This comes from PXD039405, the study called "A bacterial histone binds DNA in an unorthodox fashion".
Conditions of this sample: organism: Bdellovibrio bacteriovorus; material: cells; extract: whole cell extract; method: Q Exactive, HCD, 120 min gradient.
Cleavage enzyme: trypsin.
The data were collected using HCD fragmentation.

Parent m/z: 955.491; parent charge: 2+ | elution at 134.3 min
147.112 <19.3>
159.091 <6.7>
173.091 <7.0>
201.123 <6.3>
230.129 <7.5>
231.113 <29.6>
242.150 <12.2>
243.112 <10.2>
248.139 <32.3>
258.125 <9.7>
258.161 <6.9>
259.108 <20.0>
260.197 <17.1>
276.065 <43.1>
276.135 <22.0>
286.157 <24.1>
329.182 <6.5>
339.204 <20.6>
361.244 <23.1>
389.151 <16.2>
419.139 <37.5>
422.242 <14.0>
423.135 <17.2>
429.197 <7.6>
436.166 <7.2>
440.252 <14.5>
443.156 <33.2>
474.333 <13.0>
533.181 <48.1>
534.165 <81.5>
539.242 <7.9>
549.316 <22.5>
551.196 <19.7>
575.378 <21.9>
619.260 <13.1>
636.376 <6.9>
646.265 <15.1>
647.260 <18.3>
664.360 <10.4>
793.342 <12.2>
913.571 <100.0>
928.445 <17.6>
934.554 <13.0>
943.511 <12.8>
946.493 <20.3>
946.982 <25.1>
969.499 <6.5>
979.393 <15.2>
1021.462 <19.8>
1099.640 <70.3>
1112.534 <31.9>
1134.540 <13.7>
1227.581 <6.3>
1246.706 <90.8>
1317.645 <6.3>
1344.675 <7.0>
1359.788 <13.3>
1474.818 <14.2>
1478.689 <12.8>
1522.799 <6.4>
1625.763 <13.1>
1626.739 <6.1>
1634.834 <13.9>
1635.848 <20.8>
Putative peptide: QFC[+57.0215]DIFGEPLQTLTLK
Estimated confidence: very strong
Runners-up: -
Modified residues: carbamidomethylation on C3 | Elemental formula: C87H136N20O26S | Theoretical neutral mass: 1908.9655 Da | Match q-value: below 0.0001 | From protein: mannose-1-phosphate guanylyltransferase (B9G79_04565, A0A1Z3N5X9) | Organism: Bdellovibrio bacteriovorus
Fragment matches: 147.112: y1, 242.150: LQ internal, 248.139: a2, 258.125: b2-H2O, 259.108: b2-NH3, 260.197: y2, 276.065: C[+57.0215]D internal, 276.135: b2, 339.204: PLQ internal, 361.244: y3, 389.151: C[+57.0215]DI internal, 419.139: b3-NH3, 423.135: FC[+57.0215]D internal, 436.166: b3, 440.252: PLQT internal, 474.333: y4, 533.181: b4-H2O, 534.165: b4-NH3, 551.196: b4, 575.378: y5, 646.265: b5-H2O, 647.260: b5-NH3, 793.342: b6-H2O, 913.571: y8, 946.493: precursor-H2O^2, 946.982: precursor-NH3^2, 979.393: b8-H2O, 1099.640: y10, 1246.706: y11, 1359.788: y12, 1474.818: y13, 1634.834: y14, 1635.848: y14 isotope